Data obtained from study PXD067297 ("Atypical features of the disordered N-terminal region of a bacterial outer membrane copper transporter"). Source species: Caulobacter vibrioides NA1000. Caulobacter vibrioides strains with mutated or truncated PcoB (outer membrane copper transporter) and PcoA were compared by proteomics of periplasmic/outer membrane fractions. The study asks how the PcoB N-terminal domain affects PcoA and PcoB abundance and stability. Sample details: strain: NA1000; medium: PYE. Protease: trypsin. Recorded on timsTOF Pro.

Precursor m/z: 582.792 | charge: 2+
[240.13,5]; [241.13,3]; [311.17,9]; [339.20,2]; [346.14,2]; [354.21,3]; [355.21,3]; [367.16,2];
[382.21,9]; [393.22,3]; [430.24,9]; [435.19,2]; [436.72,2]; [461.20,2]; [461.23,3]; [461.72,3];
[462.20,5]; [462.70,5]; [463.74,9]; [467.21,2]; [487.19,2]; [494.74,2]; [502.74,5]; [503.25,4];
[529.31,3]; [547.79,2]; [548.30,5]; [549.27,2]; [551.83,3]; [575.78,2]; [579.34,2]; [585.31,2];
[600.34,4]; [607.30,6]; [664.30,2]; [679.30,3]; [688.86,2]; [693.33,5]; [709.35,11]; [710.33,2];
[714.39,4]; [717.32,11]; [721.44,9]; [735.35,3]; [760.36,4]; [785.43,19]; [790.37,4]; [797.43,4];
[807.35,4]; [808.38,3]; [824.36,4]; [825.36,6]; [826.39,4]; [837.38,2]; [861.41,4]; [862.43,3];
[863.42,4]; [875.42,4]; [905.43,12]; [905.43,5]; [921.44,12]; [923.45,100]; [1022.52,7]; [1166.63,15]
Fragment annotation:
ion	m/z
y4	430.24
y5 +V	529.31
y6 +A	600.34
y7 +N	714.39
b7	735.35
y8-CH4SO	797.43
ID: FGVM(+15.99)NAVPASR (0.90)
Mods: oxidation on M4; Formula: C50H81N15O15S; Calculated monoisotopic mass: 1163.5757 Da; Intensity explained: 7%; Bond coverage: 4 of 10; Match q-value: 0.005; Protein: Esterase lipase family protein FzeB (fzeB, A0A0H3CDE1); Location: 148-158; Protein's organism: Caulobacter vibrioides; Order taken from the database: F1-M4, P8-R11